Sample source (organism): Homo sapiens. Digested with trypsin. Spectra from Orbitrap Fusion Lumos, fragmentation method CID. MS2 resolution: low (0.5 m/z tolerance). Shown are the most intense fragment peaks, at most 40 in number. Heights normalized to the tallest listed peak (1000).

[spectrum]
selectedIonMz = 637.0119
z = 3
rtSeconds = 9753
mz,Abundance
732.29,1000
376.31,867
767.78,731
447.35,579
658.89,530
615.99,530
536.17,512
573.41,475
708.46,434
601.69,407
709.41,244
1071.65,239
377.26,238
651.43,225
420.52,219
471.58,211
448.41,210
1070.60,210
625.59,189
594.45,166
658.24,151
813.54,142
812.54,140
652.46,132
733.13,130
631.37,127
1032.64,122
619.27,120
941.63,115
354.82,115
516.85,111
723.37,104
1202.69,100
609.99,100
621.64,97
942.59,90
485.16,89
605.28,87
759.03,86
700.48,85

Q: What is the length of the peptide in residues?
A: 13 residues in total.

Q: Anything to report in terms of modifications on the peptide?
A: Yep: a TMT 6/10/11-plex tag on the N-terminus, oxidation on M11 and a TMT 6/10/11-plex tag on K13.

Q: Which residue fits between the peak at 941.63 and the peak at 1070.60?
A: That is a gap of 128.97, so it matches glutamate (E) (residue mass 129.04).

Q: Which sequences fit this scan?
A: (+229.16)-LINEIEEMGGM(+15.99)AK(+229.16)
Probability: 99%

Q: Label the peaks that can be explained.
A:
y1	376.31
y2	447.35
y3	594.45
y4	651.43
y5	708.46
y5^2+	354.82
y6^2+	420.52
y7^2+	485.16
b5	812.54
b6	941.63
b6^2+	471.58
b7	1070.60
b7^2+	536.17
b8^2+	601.69
b10^2+	658.24
b11^2+	732.29
b12^2+	767.78
prec-H2O^3+	631.37
y1 M+1	377.26
y2 M+1	448.41
y5 M+1	709.41